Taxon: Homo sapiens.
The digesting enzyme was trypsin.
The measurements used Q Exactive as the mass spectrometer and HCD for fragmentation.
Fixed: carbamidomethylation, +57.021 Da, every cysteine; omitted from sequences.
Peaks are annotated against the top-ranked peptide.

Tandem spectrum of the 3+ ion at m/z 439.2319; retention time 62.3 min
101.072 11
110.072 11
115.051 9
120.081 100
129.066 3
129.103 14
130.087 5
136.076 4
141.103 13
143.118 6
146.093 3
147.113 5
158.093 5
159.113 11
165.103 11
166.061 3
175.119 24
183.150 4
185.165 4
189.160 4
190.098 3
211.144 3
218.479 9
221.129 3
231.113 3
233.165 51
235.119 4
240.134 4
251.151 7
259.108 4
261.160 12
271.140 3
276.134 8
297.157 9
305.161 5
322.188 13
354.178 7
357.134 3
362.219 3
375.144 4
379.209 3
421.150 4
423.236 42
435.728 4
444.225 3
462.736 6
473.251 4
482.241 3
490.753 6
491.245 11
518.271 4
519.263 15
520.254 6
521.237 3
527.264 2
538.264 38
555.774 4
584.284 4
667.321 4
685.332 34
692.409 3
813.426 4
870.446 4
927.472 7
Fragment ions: imm. Q 101.072 | imm. F 120.081 | y1-NH3 158.093 | y1 175.119 | a2 233.165 | b2 261.160 | internal FQ 276.134 | y2-NH3 305.161 | y2 322.188 | y3 423.236 | internal FQK(+114.04) 518.271 | y7-H2O^2+ 519.263 | y4-H2O 520.254 | y4-NH3 521.237 | y4 538.264 | y5-H2O 667.321 | y5 685.332 | y6 927.472
Best hit: LFQK(+114.04)FDTFR
Confidence: 99%
Next best: none
Mods: a diglycine remnant of ubiquitin on K4; Chemical formula: C62H90N16O16; Calculated monoisotopic mass: 1314.6721 Da; Mass error: +1.4 ppm; Matched intensity: 61%; Precursor neutral mass: 1314.674 Da; Residues whose order the peaks leave open: L1-F2